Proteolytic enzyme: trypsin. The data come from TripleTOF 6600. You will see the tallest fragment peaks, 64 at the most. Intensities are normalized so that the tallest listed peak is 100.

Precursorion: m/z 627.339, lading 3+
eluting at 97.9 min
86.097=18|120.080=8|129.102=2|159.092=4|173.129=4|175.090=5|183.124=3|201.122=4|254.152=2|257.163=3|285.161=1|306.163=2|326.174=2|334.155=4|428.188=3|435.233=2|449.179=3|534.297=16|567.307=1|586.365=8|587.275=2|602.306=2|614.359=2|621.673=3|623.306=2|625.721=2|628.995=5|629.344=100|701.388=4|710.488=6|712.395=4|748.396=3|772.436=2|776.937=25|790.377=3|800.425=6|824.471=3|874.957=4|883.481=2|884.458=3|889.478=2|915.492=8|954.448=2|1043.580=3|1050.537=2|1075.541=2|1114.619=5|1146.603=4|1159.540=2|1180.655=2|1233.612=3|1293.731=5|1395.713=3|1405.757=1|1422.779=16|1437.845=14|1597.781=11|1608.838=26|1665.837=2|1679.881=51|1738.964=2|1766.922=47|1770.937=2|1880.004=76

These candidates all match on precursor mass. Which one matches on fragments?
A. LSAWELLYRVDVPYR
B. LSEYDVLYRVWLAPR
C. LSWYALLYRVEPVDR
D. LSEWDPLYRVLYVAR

Chosen: A (LSAWELLYRVDVPYR). Count of matched b and y ions: 11 for A, 4 for B, 3 for C and 3 for D.

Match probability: 0.99
Peak assignments: 86.097 (imm(L/I)) | 159.092 (imm(W)) | 173.129 (a2) | 201.122 (b2) | 254.152 (b3-H2O) | 435.233 (y3) | 534.297 (y4) | 587.275 (b5) | 621.673 (parent-NH3+++) | 748.396 (y6) | 874.957 (y14-H2O++) | 1050.537 (y8-NH3) | 1114.619 (b9-H2O) | 1180.655 (y9) | 1293.731 (y10) | 1405.757 (y11-NH3) | 1422.779 (y11) | 1608.838 (y12) | 1679.881 (y13) | 1766.922 (y14) | 1880.004 (parent)